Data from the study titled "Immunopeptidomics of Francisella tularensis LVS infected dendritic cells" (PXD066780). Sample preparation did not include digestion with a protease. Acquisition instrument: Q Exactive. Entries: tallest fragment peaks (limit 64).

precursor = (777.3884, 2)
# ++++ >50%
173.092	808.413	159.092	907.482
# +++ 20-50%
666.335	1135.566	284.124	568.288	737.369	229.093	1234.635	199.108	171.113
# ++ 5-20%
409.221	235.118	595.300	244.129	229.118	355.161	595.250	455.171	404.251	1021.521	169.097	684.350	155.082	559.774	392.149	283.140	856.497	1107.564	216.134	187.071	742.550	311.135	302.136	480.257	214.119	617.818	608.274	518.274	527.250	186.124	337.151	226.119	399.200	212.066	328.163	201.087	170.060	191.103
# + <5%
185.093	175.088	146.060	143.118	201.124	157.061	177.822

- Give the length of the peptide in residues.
  15 residues in total.

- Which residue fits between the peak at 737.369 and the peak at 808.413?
  A difference of 71.044 is observed; it matches alanine (A), residue mass 71.037.

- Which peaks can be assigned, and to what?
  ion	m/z
y2 +AT	191.10
b4	409.22
b5 +W	595.30
b6 +A	666.34
b7 +A	737.37
b8 +A	808.41
b9 +V	907.48
b10 +N	1021.52
b11 +N	1135.57
b11^2	568.29
b12 +V	1234.64
b12^2	617.82
y2-18	173.09
y3-18	302.14
b11-17^2	559.77
a11	1107.56
AV-28 internal	143.12
AV internal	171.11
VN-28 internal	186.12
EA internal	201.09
VE-28 internal	201.12
VN internal	214.12
NN internal	229.09
VE internal	229.12
VNN internal	328.16
AVNN internal	399.20
Imm-W	159.09

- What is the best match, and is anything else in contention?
  * SALHWAAAVNNVEAT	almost certain, 99%

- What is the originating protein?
  Neurogenic locus notch homolog protein 2 (Notch2, O35516, Mus musculus), residues 1980 to 1994; number of other genes with the same peptide: 1.

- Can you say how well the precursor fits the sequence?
  Error in ppm: -0.7 (calculated m/z 777.3890).

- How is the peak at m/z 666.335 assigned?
  The peak at m/z 666.335 belongs to b6, i.e. the first 6 residues (SALHWA), charge 1+.